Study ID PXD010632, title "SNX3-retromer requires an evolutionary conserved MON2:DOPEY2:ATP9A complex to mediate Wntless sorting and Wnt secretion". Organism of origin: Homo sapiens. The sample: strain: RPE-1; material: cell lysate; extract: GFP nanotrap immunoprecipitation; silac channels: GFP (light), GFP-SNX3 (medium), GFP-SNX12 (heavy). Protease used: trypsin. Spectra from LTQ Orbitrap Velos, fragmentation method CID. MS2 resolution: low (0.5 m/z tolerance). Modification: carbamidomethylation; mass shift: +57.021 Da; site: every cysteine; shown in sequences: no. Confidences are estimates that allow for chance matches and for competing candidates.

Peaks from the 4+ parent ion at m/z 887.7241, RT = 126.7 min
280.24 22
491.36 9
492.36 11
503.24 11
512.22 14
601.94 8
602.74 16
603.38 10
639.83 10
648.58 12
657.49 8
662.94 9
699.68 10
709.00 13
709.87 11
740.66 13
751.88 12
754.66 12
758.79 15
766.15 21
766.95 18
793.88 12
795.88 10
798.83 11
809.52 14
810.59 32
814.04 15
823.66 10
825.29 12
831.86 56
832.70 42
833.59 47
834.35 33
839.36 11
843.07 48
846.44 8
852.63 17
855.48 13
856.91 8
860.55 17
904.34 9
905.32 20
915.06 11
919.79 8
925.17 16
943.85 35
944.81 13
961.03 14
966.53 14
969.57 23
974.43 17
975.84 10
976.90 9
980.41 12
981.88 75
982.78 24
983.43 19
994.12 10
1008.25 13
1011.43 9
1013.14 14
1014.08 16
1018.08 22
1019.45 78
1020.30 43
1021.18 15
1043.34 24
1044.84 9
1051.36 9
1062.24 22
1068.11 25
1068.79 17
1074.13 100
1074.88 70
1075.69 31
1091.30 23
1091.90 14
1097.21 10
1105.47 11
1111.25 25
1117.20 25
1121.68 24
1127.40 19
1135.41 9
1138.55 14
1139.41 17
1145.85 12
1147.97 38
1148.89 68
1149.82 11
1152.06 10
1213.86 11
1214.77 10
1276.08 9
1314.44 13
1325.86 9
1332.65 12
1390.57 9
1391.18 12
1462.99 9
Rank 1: LSQYLDSSQVK[Label:2H(4)]PLFQFFVPDALNDR[Label:13C(6)]HPDVR[Label:13C(6)]
Estimated probability: 99%
PTMs: a SILAC label on K11, a heavy SILAC label on R25 and a heavy SILAC label on R30
Monoisotopic mass: 3546.8600 Da
Error: +2.0 ppm
Matched intensity: 24%
Backbone bonds with an ion: 9 of 29
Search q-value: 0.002
Protein: Stalled ribosome sensor GCN1 (GCN1, Q92616)
Location: 1244-1273
Taxon: Homo sapiens
Observed mass: 3546.867 Da
Peaks accounted for:
y27³⁺: 1074.13
y25³⁺: 981.88
y14²⁺: 831.86
y21³⁺: 843.07
y19²⁺: 1147.97
b16²⁺ or y24³⁺: 943.85
y17²⁺: 1043.34
b10: 1121.68
y16²⁺: 969.57
y2: 280.24
b12-H2O: 1332.65
y4 or b4: 492.36